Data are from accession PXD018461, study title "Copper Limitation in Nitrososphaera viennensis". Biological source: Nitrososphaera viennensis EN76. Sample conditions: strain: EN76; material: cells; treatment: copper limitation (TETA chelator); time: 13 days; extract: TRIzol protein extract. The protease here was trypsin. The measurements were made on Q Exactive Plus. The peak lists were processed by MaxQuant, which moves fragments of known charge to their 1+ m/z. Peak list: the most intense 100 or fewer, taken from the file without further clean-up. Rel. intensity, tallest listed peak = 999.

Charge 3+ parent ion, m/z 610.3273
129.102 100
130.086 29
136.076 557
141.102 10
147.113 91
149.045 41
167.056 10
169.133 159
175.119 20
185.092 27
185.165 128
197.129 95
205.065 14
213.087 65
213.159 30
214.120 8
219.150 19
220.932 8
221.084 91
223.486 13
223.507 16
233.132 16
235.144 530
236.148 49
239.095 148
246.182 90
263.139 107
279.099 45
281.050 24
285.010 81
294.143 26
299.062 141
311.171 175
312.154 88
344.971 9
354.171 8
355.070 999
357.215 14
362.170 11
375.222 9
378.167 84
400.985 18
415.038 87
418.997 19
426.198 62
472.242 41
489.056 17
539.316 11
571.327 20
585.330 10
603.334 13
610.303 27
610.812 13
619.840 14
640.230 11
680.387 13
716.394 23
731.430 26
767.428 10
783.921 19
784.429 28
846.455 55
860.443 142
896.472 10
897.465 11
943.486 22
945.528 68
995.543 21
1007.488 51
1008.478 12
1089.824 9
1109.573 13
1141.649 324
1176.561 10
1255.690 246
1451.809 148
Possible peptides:
  VYDPVNPVVDKEVEVK, 99%
Mods: none | Molecular formula: C83H133N19O27 | Mass error: -1.0 ppm | Explained intensity: 59% | Bond coverage: 11 of 15 | Species: Nitrososphaera viennensis
Fragment annotation: 129.102 [y1-H2O] | 130.086 [y1-NH3] | 136.076 [Y immonium] | 147.113 [y1] | 169.133 [int. PV-CO] | 185.092 [int. DP-CO] | 197.129 [int. PV] | 213.087 [int. DP] | 214.120 [int. VN] | 235.144 [a2] | 236.148 [a2+i] | 246.182 [y2] | 263.139 [b2] | 279.099 [int. YD] | 311.171 [int. PVN] | 312.154 [int. DPV] | 357.215 [y3-H2O] | 375.222 [y3] | 378.167 [b3] | 426.198 [int. DPVN] | 472.242 [int. VDKE] | 539.316 [int. PVVDK] | 571.327 [y10^2] | 585.330 [y5-H2O] | 603.334 [y5] | 619.840 [y11-NH3^2] | 731.430 [y6] | 783.921 [y14^2] | 784.429 [y14^2+i] | 846.455 [y7] | 945.528 [y8] | 1141.649 [y10] | 1255.690 [y11] | 1451.809 [y13]